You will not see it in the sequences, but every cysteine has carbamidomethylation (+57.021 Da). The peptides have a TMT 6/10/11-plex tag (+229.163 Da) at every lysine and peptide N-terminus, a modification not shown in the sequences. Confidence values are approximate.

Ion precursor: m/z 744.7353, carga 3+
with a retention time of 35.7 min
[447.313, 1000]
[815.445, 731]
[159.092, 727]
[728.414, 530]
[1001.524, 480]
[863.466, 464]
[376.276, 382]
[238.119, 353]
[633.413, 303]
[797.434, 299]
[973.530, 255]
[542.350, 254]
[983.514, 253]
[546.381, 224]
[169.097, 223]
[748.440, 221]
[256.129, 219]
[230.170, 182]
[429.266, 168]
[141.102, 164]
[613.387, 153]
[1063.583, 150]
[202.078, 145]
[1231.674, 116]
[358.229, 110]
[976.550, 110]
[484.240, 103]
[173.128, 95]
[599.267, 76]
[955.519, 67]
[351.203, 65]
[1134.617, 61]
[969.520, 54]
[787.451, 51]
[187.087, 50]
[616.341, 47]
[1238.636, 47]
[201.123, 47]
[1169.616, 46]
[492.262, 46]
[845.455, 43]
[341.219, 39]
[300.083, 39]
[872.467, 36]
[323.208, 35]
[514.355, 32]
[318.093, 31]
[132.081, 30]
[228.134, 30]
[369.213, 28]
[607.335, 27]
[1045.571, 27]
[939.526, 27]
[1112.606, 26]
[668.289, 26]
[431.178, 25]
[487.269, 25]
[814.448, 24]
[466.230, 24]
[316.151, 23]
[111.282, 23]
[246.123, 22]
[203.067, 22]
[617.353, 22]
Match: QAIADSWPASIDDSVAK
ID confidence: 0.99
Next best: none close
Chemical formula: C93[13C]8H160N22[15N]2O32; Error: +0.1 ppm; Cleavages seen: 16 of 16; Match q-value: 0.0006; Measured neutral mass: 2231.184 Da
Annotated peaks: y1 = 376.276 | y2 = 447.313 | y3 = 546.381 | y4 = 633.413 | y5 = 748.440 | y6 = 863.466 | y7 = 976.550 | y8 = 1063.583 | y9 = 1134.617 | y10 = 1231.674 | y10++ = 616.341 | b1 = 358.229 | b2 = 429.266 | b3 = 542.350 | b4 = 613.387 | b5 = 728.414 | b6 = 815.445 | b7 = 1001.524 | b9 = 1169.616 | y6-H2O = 845.455 | y8-H2O = 1045.571 | y10-H2O++ = 607.335 | b6-H2O = 797.434 | b7-H2O = 983.514 | b10-H2O = 1238.636 | a3 = 514.355 | a6 = 787.451 | a7 = 973.530 | int(PA-CO) = 141.102 | int(PA) = 169.097 | int(SI-CO) = 173.128 | int(SI) = 201.123 | int(DS) = 203.067 | int(PAS-H2O) = 238.119 | int(PAS) = 256.129 | int(DDS-H2O) = 300.083 | int(SID) = 316.151 | int(DDS) = 318.093 | int(PASI) = 369.213 | int(SIDD) = 431.178 | int(PASID) = 484.240 | int(PASIDD) = 599.267 | Imm-W = 159.092 | tag ion = 230.170

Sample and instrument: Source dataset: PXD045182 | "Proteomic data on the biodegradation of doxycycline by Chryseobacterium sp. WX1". Sample from Chryseobacterium sp. P567. Conditions of this sample: strain: WX1; material: cells; time: 24 h; medium: doxycycline degradation medium. The protease used was trypsin. Fragment spectra were generated by HCD and measured on Orbitrap Exploris 480.